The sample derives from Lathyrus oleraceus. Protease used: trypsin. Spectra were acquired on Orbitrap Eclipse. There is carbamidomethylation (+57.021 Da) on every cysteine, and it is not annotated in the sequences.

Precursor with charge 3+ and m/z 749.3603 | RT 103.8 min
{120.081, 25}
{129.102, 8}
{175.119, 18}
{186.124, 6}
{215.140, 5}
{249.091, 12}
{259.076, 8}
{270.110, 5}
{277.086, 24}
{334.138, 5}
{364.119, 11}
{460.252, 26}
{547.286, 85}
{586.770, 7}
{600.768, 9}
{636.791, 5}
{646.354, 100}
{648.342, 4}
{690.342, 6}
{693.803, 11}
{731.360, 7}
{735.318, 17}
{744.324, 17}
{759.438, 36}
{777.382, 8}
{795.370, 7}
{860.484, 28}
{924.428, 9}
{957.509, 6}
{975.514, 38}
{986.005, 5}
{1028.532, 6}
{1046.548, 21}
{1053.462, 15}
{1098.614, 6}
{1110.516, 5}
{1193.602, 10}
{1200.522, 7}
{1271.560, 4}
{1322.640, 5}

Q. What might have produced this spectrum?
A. M(+15.99)ESFGKVEEFADTLVSGLDR
Reliability: near certain, 99%

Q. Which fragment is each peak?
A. y6 (646.35); y5 (547.29); y9 (975.51); y7 (759.44); y8 (860.48); y4 (460.25); imm. F (120.08); b2 (277.09); y10 (1046.55); y1 (175.12); b13-H2O 2+ (735.32); b13 2+ (744.32); b9 (1053.46); a2 (249.09); b12 2+ (693.80); b3 (364.12); b10 2+ (600.77); b2-H2O (259.08); b10 (1200.52); b7 (795.37); GK internal (186.12); y10-H2O (1028.53); y9-H2O (957.51); TL internal (215.14); FAD internal (334.14); b11 (1271.56)

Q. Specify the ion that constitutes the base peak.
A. m/z 646.354: y6, the last 6 residues (VSGLDR), charge 1+.

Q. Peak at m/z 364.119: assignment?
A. m/z 364.119 = b3; the first 3 residues (MES), charge 1+.

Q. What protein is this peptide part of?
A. PsbP domain-containing protein 3 (KIW84_050260, A0A9D4WJ57, Pisum sativum), residues 141 to 160.

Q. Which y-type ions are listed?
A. y1, y4, y5, y6, y7, y8, y9 and y10.